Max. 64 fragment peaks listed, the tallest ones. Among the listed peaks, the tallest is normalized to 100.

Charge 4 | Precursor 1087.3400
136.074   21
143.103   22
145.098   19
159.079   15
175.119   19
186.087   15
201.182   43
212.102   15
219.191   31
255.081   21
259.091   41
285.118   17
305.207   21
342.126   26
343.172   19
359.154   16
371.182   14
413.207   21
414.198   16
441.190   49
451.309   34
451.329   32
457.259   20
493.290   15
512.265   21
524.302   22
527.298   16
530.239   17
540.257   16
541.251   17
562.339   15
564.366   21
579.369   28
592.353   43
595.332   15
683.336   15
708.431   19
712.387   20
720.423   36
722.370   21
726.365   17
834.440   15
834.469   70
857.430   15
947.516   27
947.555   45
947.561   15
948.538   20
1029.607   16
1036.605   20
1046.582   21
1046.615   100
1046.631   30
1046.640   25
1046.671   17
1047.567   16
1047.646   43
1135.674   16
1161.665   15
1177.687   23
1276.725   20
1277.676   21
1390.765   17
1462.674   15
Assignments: 451.329 [y1 +K[iTRAQ8plex]]; 579.369 [y2 +Q]; 708.431 [y3 +E]; 1161.665 [y7]; 493.290 [b2 +[iTRAQ8plex]-ST]; 592.353 [b3 +V]; 720.423 [b4 +Q]; 834.469 [b5 +N]; 947.555 [b6 +L]; 1046.615 [b7 +V]; 562.339 [y2-NH3]; 1029.607 [b7-NH3]; 564.366 [a3]
Putative peptide: [iTRAQ8plex]-STVQNLVMTGGSVGGDLLAPEDVVSLLLDDPQLEQK[iTRAQ8plex]
How sure: 0.90
Not ruled out: none
Modified residues: an iTRAQ 8-plex tag on the N-terminus and an iTRAQ 8-plex tag on K36; Elemental formula: C175[13C]14H317N47[15N]2O64S; Matched intensity: 29%; Backbone bonds with an ion: 10 of 35

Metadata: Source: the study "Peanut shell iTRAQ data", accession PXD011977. Taxonomy: Arachis hypogaea. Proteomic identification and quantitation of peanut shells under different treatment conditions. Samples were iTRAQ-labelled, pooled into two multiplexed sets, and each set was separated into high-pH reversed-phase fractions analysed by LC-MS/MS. Digest: trypsin. Mass spectrometer used: TripleTOF 5600.